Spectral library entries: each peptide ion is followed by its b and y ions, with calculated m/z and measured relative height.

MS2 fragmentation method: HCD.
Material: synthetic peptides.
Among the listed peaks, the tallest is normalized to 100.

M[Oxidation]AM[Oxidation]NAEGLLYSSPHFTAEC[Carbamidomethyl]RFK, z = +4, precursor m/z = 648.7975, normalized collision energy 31
147.113 Th / 15 = y1
219.080 Th / 4 = b2
294.181 Th / 2 = y2
480.158 Th / 8 = b4
543.921 Th / 6 = y13+++
551.195 Th / 12 = b5
581.615 Th / 4 = y14+++
598.287 Th / 13 = y9++
610.313 Th / 6 = y4
638.317 Th / 3 = y16+++
646.814 Th / 43 = y10++
680.238 Th / 2 = b6
681.332 Th / 5 = y17+++
690.330 Th / 17 = y11++
733.846 Th / 59 = y12++
737.259 Th / 29 = b7
810.393 Th / 8 = y6
815.378 Th / 100 = y13++
850.343 Th / 17 = b8
871.920 Th / 40 = y14++
911.440 Th / 9 = y7
956.972 Th / 7 = y16++
963.427 Th / 5 = b9
1021.494 Th / 4 = y17++
1058.509 Th / 8 = y8
1195.568 Th / 2 = y9
1292.620 Th / 3 = y10

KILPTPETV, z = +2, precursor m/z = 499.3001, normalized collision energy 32
118.086 Th / 47 = y1
219.134 Th / 100 = y2
242.186 Th / 10 = b2
348.177 Th / 3 = y3
355.270 Th / 67 = b3
440.761 Th / 3 = b8++
445.229 Th / 81 = y4
452.323 Th / 4 = b4
546.277 Th / 11 = y5
553.371 Th / 59 = b5
643.330 Th / 24 = y6
756.414 Th / 8 = y7
779.466 Th / 70 = b7
880.514 Th / 29 = b8

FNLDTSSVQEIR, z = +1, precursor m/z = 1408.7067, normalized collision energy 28
175.119 Th / 17 = y1
288.203 Th / 27 = y2
417.246 Th / 2 = y3
545.304 Th / 2 = y4
644.373 Th / 2 = y5
731.405 Th / 4 = y6
765.341 Th / 3 = b7
818.437 Th / 5 = y7
864.410 Th / 3 = b8
919.484 Th / 100 = y8
992.468 Th / 2 = b9
1034.511 Th / 2 = y9
1121.511 Th / 5 = b10
1234.595 Th / 2 = b11

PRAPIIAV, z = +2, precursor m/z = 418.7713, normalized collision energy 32
118.086 Th / 30 = y1
189.123 Th / 35 = y2
211.629 Th / 3 = b4++
268.171 Th / 5 = b5++
324.713 Th / 1 = b6++
325.198 Th / 6 = b3
422.251 Th / 2 = b4
535.335 Th / 100 = b5
648.419 Th / 65 = b6
719.456 Th / 23 = b7

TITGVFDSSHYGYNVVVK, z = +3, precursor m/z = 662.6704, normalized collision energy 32
147.113 Th / 23 = y1
215.139 Th / 55 = b2
246.181 Th / 33 = y2
316.187 Th / 7 = b3
345.250 Th / 14 = y3
373.208 Th / 3 = b4
444.318 Th / 4 = y4
539.788 Th / 6 = y9++
558.361 Th / 7 = y5
583.304 Th / 4 = y10++
626.820 Th / 15 = y11++
684.333 Th / 14 = y12++
714.825 Th / 6 = b13++
757.867 Th / 46 = y13++
778.446 Th / 23 = y7
807.402 Th / 9 = y14++
835.912 Th / 27 = y15++
886.436 Th / 100 = y16++
920.449 Th / 3 = b17++
941.509 Th / 20 = y8
1078.568 Th / 12 = y9
1165.600 Th / 9 = y10
1252.632 Th / 10 = y11
1367.659 Th / 8 = y12
1428.643 Th / 6 = b13
1514.727 Th / 5 = y13

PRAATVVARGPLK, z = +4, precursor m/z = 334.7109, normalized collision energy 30
127.584 Th / 5 = b2++
147.113 Th / 53 = y1
163.103 Th / 12 = b3++
198.621 Th / 15 = b4++
247.497 Th / 1 = y7+++
249.145 Th / 6 = b5++
254.161 Th / 59 = b2
260.197 Th / 5 = y2
285.690 Th / 2 = y5++
298.679 Th / 1 = b6++
321.208 Th / 40 = y6++
325.198 Th / 31 = b3
357.250 Th / 3 = y3
370.742 Th / 100 = y7++
396.235 Th / 73 = b4
397.244 Th / 13 = b12+++
413.595 Th / 3 = y12+++
414.271 Th / 8 = y4
420.277 Th / 23 = y8++
461.783 Th / 12 = b9++
470.801 Th / 4 = y9++
490.293 Th / 36 = b10++
497.283 Th / 83 = b5
570.372 Th / 8 = y5
596.352 Th / 18 = b6
641.409 Th / 51 = y6
740.478 Th / 34 = y7
839.546 Th / 3 = y8

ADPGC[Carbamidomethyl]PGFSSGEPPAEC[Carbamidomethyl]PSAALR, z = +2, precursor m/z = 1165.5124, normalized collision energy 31
175.119 Th / 7 = y1
284.124 Th / 2 = b3
288.203 Th / 4 = y2
341.146 Th / 5 = b4
359.240 Th / 6 = y3
430.277 Th / 3 = y4
501.176 Th / 19 = b5
584.793 Th / 7 = y11++
614.362 Th / 23 = y6
774.393 Th / 15 = y7
802.319 Th / 7 = b8
903.435 Th / 6 = y8
915.428 Th / 10 = y18++
976.383 Th / 14 = b10
995.443 Th / 3 = y19++
1071.525 Th / 12 = y10
1162.447 Th / 6 = b12
1168.578 Th / 100 = y11
1297.620 Th / 3 = y12
1354.642 Th / 11 = y13
1441.674 Th / 8 = y14
1528.706 Th / 9 = y15
1829.849 Th / 6 = y18

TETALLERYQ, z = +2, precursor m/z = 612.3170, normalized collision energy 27
147.076 Th / 15 = y1
231.098 Th / 85 = b2
310.140 Th / 14 = y2
332.145 Th / 30 = b3
403.182 Th / 25 = b4
411.229 Th / 7 = y6++
446.748 Th / 1 = y7++
457.751 Th / 6 = b8++
466.241 Th / 24 = y3
497.272 Th / 12 = y8++
516.266 Th / 21 = b5
561.793 Th / 1 = y9++
595.283 Th / 74 = y4
629.350 Th / 7 = b6
708.367 Th / 100 = y5
758.393 Th / 2 = b7
821.452 Th / 62 = y6
892.489 Th / 37 = y7
914.494 Th / 11 = b8
993.536 Th / 68 = y8
1077.557 Th / 9 = b9

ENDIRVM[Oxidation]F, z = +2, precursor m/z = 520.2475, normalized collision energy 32
166.086 Th / 93 = y1
244.093 Th / 7 = b2
313.122 Th / 27 = y2
341.191 Th / 14 = y5++
359.120 Th / 8 = b3
412.190 Th / 8 = y3
568.291 Th / 100 = y4
628.305 Th / 16 = b5
681.375 Th / 91 = y5
727.373 Th / 7 = b6
796.402 Th / 88 = y6
874.409 Th / 8 = b7
910.445 Th / 17 = y7

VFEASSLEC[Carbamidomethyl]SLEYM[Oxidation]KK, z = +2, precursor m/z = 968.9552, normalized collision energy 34
147.113 Th / 12 = y1
247.144 Th / 100 = b2
275.208 Th / 16 = y2
376.187 Th / 61 = b3
422.243 Th / 21 = y3
447.224 Th / 12 = b4
585.307 Th / 39 = y4
621.288 Th / 6 = b6
658.815 Th / 6 = y10++
714.349 Th / 25 = y5
745.847 Th / 6 = y12++
781.365 Th / 8 = y13++
827.433 Th / 7 = y6
914.465 Th / 18 = y7
1074.496 Th / 32 = y8
1203.538 Th / 31 = y9
1316.622 Th / 17 = y10
1403.655 Th / 16 = y11
1490.687 Th / 26 = y12
1561.724 Th / 12 = y13